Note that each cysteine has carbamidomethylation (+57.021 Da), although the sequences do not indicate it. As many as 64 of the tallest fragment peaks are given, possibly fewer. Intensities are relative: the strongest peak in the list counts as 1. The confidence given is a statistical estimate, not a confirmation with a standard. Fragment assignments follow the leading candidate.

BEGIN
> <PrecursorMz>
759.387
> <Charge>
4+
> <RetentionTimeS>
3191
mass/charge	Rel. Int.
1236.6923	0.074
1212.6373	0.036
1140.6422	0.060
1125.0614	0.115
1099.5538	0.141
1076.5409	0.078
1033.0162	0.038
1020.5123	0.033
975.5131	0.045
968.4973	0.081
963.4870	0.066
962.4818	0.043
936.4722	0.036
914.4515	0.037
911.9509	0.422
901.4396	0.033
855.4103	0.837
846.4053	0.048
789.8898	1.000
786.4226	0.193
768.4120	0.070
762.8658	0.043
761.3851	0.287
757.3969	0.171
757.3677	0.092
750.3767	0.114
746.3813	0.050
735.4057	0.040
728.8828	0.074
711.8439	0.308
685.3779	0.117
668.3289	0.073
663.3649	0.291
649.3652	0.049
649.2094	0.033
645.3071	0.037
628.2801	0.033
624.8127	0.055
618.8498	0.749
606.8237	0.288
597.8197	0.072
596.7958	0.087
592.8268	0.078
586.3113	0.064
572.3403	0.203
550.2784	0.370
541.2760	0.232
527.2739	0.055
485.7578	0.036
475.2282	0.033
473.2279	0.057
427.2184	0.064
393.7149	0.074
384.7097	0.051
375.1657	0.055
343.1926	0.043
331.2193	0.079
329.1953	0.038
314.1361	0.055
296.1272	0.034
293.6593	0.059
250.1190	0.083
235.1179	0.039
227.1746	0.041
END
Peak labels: 331.2193 (y2 +RR); 624.8127 (y11^2); 668.3289 (y12^2 +S); 711.8439 (y13^2 +S); 761.3851 (y14^2 +V); 789.8898 (y15^2 +G); 855.4103 (y16^2 +M); 911.9509 (y17^2 +L); 968.4973 (y18^2 +I); 1033.0162 (y19^2 +E); 1076.5409 (y20^2 +S); 1125.0614 (y21^2 +P); 750.3767 (y21^3); 235.1179 (b2 +HP); 473.2279 (b4 +TH); 586.3113 (b5 +L); 293.6593 (b5^2); 685.3779 (b6 +V); 343.1926 (b6^2); 786.4226 (b7 +T); 393.7149 (b7^2); 485.7578 (b9^2 +PS); 1099.5538 (b10 +E); 550.2784 (b10^2); 1212.6373 (b11 +I); 606.8237 (b11^2); 663.3649 (b12^2 +L); 728.8828 (b13^2 +M); 757.3969 (b14^2 +G); 846.4053 (y16-H2O^2); 768.4120 (b7-H2O); 384.7097 (b7-H2O^2); 541.2760 (b10-H2O^2); 597.8197 (b11-H2O^2); 1020.5123 (b20-H2O^2); 227.1746 (int(IL)); 314.1361 (int(PSE)); 427.2184 (int(PSEI)); 649.3652 (int(PTHLVT))
Best hit: HPTHLVTPSEILMGVSSAEASITTEDRR
Posterior probability: 99%
Elemental formula: C128H212N38O45S; Monoisotopic mass: 3033.5189 Da; Intensity explained: 75%; Bonds covered: 16 of 27; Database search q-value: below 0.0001; Stretches of unproven order: H1-P2, T3-H4, A18-D26

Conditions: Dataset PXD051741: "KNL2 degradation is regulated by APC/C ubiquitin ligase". This one is from Arabidopsis thaliana. Experimental condition: extract: IgG bead affinity purification, in-gel tryptic digest. Protease: trypsin. Instrument: maXis.